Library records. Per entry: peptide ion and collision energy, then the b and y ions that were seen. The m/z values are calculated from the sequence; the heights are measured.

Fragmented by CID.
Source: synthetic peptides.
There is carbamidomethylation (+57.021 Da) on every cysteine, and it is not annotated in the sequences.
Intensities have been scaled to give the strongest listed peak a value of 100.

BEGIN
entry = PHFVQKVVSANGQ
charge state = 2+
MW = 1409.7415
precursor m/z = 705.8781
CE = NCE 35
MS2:
204.098: 0.6% [y2]
235.119: 33.1% [b2]
318.141: 7.7% [y3]
369.208: 1.1% [b6 2+]
382.187: 10.7% [b3]
389.178: 3.8% [y4]
418.742: 0.9% [b7 2+]
465.754: 1.0% [y9 2+]
468.277: 4.0% [b8 2+]
476.210: 33.9% [y5]
481.256: 14.5% [b4]
515.288: 1.4% [y10 2+]
547.311: 6.0% [b10 2+]
575.278: 30.2% [y6]
604.333: 28.2% [b11 2+]
609.314: 18.8% [b5]
632.844: 57.7% [b12 2+]
657.352: 25.5% [y12 2+]
674.347: 22.7% [y7]
737.409: 14.8% [b6]
802.442: 19.6% [y8]
836.478: 24.9% [b7]
930.500: 17.0% [y9]
935.546: 100.0% [b8]
1022.578: 17.3% [b9]
1029.569: 26.6% [y10]
1093.615: 24.2% [b10]
1176.637: 53.7% [y11]
1207.658: 4.4% [b11]
1264.680: 12.1% [b12]
1313.696: 0.1% [y12]
END

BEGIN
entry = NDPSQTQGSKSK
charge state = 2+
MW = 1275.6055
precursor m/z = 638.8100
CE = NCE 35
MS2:
230.077: 0.7% [b2]
234.145: 0.8% [y2]
327.130: 0.3% [b3]
362.240: 0.2% [y3]
368.203: 0.2% [y7 2+]
414.162: 0.6% [b4]
432.233: 0.4% [y8 2+]
449.272: 0.4% [y4]
475.749: 0.8% [y9 2+]
506.293: 3.7% [y5]
524.275: 100.0% [y10 2+]
542.221: 0.9% [b5]
565.757: 0.4% [b11 2+]
581.789: 1.9% [y11 2+]
643.268: 0.1% [b6]
735.400: 2.1% [y7]
771.327: 0.6% [b7]
828.348: 0.3% [b8]
863.458: 1.7% [y8]
915.380: 0.5% [b9]
950.490: 1.2% [y9]
1043.475: 0.6% [b10]
1047.543: 4.2% [y10]
1130.507: 1.7% [b11]
1162.570: 0.1% [y11]
END

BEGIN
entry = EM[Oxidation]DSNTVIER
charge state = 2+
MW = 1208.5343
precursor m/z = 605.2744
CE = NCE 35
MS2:
175.119: 3.4% [y1]
277.085: 2.6% [b2]
304.162: 35.4% [y2]
309.184: 0.1% [y5 2+]
366.206: 0.3% [y6 2+]
392.112: 0.7% [b3]
417.246: 100.0% [y3]
467.235: 0.9% [y8 2+]
479.144: 0.6% [b4]
516.314: 26.6% [y4]
593.187: 2.3% [b5]
617.362: 29.7% [y5]
694.235: 1.2% [b6]
731.405: 15.2% [y6]
793.303: 2.9% [b7]
818.437: 7.3% [y7]
906.387: 1.6% [b8]
933.464: 17.7% [y8]
1035.430: 1.4% [b9]
END